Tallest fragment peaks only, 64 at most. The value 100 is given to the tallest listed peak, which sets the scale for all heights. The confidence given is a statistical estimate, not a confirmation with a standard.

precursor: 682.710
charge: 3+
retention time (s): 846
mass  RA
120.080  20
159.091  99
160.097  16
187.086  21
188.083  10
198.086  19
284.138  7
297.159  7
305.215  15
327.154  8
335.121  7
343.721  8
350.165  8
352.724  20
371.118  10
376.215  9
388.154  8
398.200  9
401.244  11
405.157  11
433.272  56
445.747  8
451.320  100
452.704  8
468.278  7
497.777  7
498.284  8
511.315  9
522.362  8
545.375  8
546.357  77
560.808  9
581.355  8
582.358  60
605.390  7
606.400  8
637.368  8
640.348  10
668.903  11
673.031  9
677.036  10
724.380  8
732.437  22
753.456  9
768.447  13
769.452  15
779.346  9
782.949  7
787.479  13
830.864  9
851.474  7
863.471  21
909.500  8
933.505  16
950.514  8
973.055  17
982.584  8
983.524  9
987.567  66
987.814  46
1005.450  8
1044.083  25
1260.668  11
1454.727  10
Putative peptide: [TMTpro]-QLWMSLGGTWMK[TMTpro]
ID confidence: 0.99
Formula: C82[13C]14H150N18[15N]4O22S2
Intensity explained: 49%
Backbone bonds with an ion: 9 of 11
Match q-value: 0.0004
Source protein: Epidermal growth factor receptor kinase substrate 8 (EPS8, Q12929)
Protein positions: 404-415
Species: Homo sapiens
Order taken from the database: G7-T9
Peak assignments: y1 +K[TMTpro] = 451.32, y2 +M = 582.36, y3 +W = 768.45, y6 +GGT = 983.52, b1 +[TMTpro]-Q = 433.27, b2 +L = 546.36, b3 +W = 732.44, b4 +M = 863.47, b5 +S = 950.51, y3-NH3++ = 376.22, y4-H2O = 851.47, y5-NH3 = 909.50, b9-H2O = 1260.67, p-NH3+++ = 677.04, int. WMS = 405.16, immonium W = 159.09, intact tag = 305.22, immonium W M+1 = 160.10

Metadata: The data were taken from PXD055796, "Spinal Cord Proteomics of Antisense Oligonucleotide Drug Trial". Sample source (organism): Homo sapiens. Urea lysis, LysC/trypsin digestion, HLB desalting, TMT labelling with a pooled internal standard per batch, high-pH reversed-phase offline fractionation, nano C18 180-min gradient, data-dependent HCD MS/MS on Orbitrap Astral. Sample conditions: run type: fraction series; material: spinal cord tissue; extract: high-pH reversed-phase peptide fraction; fraction: 54. Proteins were proteolysed with trypsin. The spectra come from Orbitrap Astral, and fragmentation was by HCD.